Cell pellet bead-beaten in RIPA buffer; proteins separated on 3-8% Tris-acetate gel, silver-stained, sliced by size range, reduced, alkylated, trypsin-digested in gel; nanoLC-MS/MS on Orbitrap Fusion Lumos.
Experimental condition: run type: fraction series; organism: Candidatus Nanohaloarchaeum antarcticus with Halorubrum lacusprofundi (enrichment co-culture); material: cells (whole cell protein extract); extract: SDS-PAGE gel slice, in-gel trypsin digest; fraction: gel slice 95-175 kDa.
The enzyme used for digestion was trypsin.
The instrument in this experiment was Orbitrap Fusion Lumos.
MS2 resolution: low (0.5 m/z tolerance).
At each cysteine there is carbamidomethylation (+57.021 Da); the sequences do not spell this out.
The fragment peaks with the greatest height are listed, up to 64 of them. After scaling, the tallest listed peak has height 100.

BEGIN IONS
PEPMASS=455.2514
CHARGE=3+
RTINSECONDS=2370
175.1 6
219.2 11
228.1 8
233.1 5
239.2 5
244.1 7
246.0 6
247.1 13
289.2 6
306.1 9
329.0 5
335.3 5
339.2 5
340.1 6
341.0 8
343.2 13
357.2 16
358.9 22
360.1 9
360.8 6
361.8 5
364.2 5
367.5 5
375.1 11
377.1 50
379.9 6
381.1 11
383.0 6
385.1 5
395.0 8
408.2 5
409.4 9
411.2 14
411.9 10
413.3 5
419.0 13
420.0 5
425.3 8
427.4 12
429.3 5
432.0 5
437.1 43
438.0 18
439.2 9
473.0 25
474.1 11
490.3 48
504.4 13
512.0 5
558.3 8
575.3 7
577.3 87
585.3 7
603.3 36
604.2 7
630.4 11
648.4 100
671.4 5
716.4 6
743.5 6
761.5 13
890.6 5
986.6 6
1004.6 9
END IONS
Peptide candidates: {"VFINEIASLAMR": "secure"}
PTMs: none
Formula: C61H102N16O17S
Precursor error: -0.4 ppm
Bond coverage: 10 of 11
Precursor neutral mass: 1362.732 Da
Fragment assignments:
- 175.1: y1
- 219.2: a2
- 247.1: b2
- 306.1: y2
- 358.9: b6(2+)
- 377.1: y3
- 381.1: y7(2+)
- 490.3: y4
- 575.3: a5
- 577.3: y5
- 585.3: b5-H2O
- 603.3: b5
- 604.2: b5 M+1
- 648.4: y6
- 716.4: b6
- 761.5: y7
- 890.6: y8
- 1004.6: y9